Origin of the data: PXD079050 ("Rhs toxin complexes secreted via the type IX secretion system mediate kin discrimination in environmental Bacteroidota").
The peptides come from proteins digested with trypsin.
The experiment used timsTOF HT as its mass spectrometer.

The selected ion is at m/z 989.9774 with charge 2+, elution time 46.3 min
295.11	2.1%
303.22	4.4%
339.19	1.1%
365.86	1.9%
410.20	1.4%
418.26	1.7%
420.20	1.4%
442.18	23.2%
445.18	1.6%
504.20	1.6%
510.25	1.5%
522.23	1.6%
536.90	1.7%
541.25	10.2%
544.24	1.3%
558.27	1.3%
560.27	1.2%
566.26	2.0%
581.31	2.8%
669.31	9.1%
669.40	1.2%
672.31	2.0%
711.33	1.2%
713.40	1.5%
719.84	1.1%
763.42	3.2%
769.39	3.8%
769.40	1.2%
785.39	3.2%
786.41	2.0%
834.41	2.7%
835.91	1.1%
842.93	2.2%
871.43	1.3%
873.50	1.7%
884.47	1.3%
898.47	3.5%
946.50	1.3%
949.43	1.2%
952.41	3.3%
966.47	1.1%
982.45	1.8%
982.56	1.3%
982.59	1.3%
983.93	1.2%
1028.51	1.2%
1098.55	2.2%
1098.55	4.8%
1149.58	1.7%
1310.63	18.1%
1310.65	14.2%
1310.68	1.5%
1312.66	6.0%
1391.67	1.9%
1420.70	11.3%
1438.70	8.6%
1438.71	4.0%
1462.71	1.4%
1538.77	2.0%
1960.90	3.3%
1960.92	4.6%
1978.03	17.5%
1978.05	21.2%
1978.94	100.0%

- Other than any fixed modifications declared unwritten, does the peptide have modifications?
  Negative.

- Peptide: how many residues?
  The peptide is 16 residues long.

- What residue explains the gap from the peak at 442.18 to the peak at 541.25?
  It works out to 99.07, which fits valine (V) (residue mass 99.07).

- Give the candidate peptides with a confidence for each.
  MYFVQPDAEIGFYDKR, 0.99

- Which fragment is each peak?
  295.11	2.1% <b2>
303.22	4.4% <y2>
339.19	1.1% <?>
365.86	1.9% <?>
410.20	1.4% <?>
418.26	1.7% <?>
420.20	1.4% <?>
442.18	23.2% <b3>
445.18	1.6% <?>
504.20	1.6% <?>
510.25	1.5% <?>
522.23	1.6% <?>
536.90	1.7% <?>
541.25	10.2% <b4>
544.24	1.3% <?>
558.27	1.3% <?>
560.27	1.2% <?>
566.26	2.0% <?>
581.31	2.8% <y4>
669.31	9.1% <b5>
669.40	1.2% <?>
672.31	2.0% <?>
711.33	1.2% <y5-NH3>
713.40	1.5% <?>
719.84	1.1% <?>
763.42	3.2% <?>
769.39	3.8% <y13++>
769.40	1.2% <?>
785.39	3.2% <y6>
786.41	2.0% <?>
834.41	2.7% <y14-NH3++>
835.91	1.1% <?>
842.93	2.2% <y14++>
871.43	1.3% <?>
873.50	1.7% <?>
884.47	1.3% <?>
898.47	3.5% <y7>
946.50	1.3% <?>
949.43	1.2% <?>
952.41	3.3% <b8>
966.47	1.1% <?>
982.45	1.8% <?>
982.56	1.3% <?>
982.59	1.3% <?>
983.93	1.2% <?>
1028.51	1.2% <?>
1098.55	2.2% <?>
1098.55	4.8% <y9>
1149.58	1.7% <?>
1310.63	18.1% <y11>
1310.65	14.2% <?>
1310.68	1.5% <?>
1312.66	6.0% <?>
1391.67	1.9% <?>
1420.70	11.3% <y12-H2O>
1438.70	8.6% <y12>
1438.71	4.0% <?>
1462.71	1.4% <?>
1538.77	2.0% <?>
1960.90	3.3% <?>
1960.92	4.6% <?>
1978.03	17.5% <?>
1978.05	21.2% <?>
1978.94	100.0% <precursor>

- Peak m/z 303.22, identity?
  m/z 303.22 corresponds to y2, i.e. the last 2 residues (KR), charge 1+.

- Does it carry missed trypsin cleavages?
  No cut occurred after K15, so the count is 1.